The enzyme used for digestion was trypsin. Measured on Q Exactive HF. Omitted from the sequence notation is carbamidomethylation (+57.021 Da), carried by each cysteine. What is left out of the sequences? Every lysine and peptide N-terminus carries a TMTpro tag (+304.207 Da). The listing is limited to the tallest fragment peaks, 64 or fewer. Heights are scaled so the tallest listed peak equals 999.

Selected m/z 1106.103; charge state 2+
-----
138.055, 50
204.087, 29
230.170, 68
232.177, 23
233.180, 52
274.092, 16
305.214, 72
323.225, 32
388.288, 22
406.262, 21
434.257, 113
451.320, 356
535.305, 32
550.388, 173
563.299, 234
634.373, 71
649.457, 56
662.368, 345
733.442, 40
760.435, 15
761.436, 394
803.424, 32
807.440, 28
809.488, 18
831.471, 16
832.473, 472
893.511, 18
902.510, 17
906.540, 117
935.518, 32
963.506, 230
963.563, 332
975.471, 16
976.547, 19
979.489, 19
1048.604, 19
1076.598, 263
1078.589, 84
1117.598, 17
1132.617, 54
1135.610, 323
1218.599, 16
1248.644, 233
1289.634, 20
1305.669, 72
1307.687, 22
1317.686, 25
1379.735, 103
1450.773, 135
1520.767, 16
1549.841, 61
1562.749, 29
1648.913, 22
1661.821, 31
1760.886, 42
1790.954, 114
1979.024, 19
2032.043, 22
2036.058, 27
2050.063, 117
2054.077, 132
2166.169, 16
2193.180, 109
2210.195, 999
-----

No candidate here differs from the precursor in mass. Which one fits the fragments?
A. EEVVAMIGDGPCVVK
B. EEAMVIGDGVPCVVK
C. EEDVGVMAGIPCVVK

A: EEVVAMIGDGPCVVK.

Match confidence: almost certain
Annotated peaks:
mz,ion
305.214,cleaved tag
406.262,a1
434.257,b1
451.320,y1
535.305,a2
550.388,y2
563.299,b2
634.373,a3
649.457,y3
662.368,b3
733.442,a4
761.436,b4
809.488,y4
832.473,b5
906.540,y5
935.518,a6
963.506,b6
963.563,y6
1048.604,a7
1076.598,b7
1078.589,y7
1117.598,y8-H2O
1135.610,y8
1248.644,b9
1305.669,b10
1379.735,y10
1450.773,y11
1549.841,y12
1562.749,b12
1648.913,y13
1661.821,b13
1760.886,b14